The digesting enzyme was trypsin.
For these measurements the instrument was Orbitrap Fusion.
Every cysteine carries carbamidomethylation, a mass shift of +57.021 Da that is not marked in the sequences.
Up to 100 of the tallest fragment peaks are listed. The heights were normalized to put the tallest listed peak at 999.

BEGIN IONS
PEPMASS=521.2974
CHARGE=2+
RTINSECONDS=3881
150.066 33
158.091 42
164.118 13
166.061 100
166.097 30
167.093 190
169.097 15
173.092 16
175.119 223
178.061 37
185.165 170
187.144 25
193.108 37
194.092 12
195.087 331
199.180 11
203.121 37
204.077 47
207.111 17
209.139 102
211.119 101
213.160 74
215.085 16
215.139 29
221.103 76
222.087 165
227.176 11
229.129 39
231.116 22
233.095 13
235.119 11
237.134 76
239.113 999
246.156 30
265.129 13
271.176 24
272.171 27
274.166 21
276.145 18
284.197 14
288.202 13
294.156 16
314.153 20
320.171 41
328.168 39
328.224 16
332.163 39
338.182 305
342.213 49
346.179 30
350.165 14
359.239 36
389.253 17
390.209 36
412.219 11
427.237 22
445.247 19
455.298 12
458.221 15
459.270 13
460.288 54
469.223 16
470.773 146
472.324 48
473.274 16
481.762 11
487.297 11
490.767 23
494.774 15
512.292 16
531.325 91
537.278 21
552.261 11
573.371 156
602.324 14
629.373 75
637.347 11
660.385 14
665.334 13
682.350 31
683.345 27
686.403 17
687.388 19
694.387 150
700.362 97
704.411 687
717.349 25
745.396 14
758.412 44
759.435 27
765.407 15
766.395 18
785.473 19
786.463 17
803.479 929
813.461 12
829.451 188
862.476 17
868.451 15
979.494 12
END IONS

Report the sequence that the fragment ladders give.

For the precursor at m/z 521.2974 in charge state 2+, the neutral mass is 1040.580 Da.

y ladder as read from the C-terminus, with water plus a proton (19.018) as the base:
y1 175.119: +156.101 = R
y2 246.156: +71.037 = A
y3 359.239: +113.083 = L/I
y4 472.324: +113.085 = L/I
y5 573.371: +101.047 = T
y6 704.411: +131.040 = M
y7 803.479: +99.068 = V
Subtract the last y ion from the whole peptide (MH+): 238.11 = a gap that fits H + T (order open)

Beginning at a proton (1.007), read the b ions from the N-terminus:
b2 239.113: +238.106 = a gap that fits H + T (order open)
b3 338.182: +99.069 = V
b4 469.223: +131.041 = M

Partial sequence: <gap 238.106>VMTLLAR. L is written for L/I.

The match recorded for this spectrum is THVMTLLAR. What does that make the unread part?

The gap of 238.106 is TH, calculated 238.107.
Its calculated mass is 1040.580 Da, and the precursor gives 1040.580.

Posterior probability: 99%
Labelled peaks: 158.091 y1-NH3, 175.119 y1, 187.144 int(TL-CO), 199.180 int(LL-CO), 203.121 int(VM-CO), 209.139 int(HV-CO), 211.119 a2, 215.085 int(MT-H2O), 215.139 int(TL), 221.103 b2-H2O, 227.176 int(LL), 229.129 y2-NH3, 231.116 int(VM), 233.095 int(MT), 237.134 int(HV), 239.113 b2, 246.156 y2, 314.153 int(VMT-H2O), 320.171 b3-H2O, 328.168 int(MTL-H2O), 328.224 int(TLL), 332.163 int(VMT), 338.182 b3, 342.213 y3-NH3, 346.179 int(MTL), 359.239 y3, 445.247 int(VMTL), 455.298 y4-NH3, 469.223 b4, 470.773 y8^2, 472.324 y4, 512.292 prec-H2O^2, 552.261 b5-H2O, 573.371 y5, 686.403 y6-H2O, 687.388 y6-NH3, 704.411 y6, 785.473 y7-H2O, 803.479 y7
Probably co-isolated: AGDTLKNPAYAATLR, charge 3, m/z 521.28; its peaks: 288.202 y2, 389.253 y3, 458.221 b5, 460.288 y4, 531.325 y5, 694.387 y6, 700.362 b7, 862.476 y8, 868.451 b9